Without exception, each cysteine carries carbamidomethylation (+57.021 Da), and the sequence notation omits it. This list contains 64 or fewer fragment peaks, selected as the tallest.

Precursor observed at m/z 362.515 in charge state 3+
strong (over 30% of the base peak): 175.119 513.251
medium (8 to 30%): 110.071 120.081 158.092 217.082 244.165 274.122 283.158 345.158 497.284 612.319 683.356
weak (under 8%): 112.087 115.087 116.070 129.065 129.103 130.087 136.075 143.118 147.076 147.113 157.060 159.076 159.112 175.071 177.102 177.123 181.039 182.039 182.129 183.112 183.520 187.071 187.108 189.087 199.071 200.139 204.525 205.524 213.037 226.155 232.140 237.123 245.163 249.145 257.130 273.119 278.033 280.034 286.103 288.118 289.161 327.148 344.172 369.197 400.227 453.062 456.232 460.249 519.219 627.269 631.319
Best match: VSSEAVGSHGR - very high, 99%
Modified residues: none
Chemical formula: C43H72N16O17
Monoisotopic mass: 1084.5261 Da
Explained intensity: 50%
Bonds covered: 8 of 10
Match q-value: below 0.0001
Order not fixed by the main ion series: V1-S2, S3-E4
Fragment ions: 110.071 -> immonium H, 112.087 -> immonium R-NH3, 147.076 -> int(SS-CO), 157.060 -> int(SS-H2O), 158.092 -> y1-NH3, 159.112 -> a2, 175.071 -> int(SS), 175.119 -> y1, 187.108 -> b2, 189.087 -> int(SE-CO), 199.071 -> int(SE-H2O), 217.082 -> int(SE), 232.140 -> y2, 257.130 -> y5 2+, 288.118 -> int(SEA), 369.197 -> y3, 456.232 -> y4, 513.251 -> y5, 612.319 -> y6, 683.356 -> y7

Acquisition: The protease here was trypsin. Peptides were fragmented with HCD and the spectra were recorded on Q Exactive.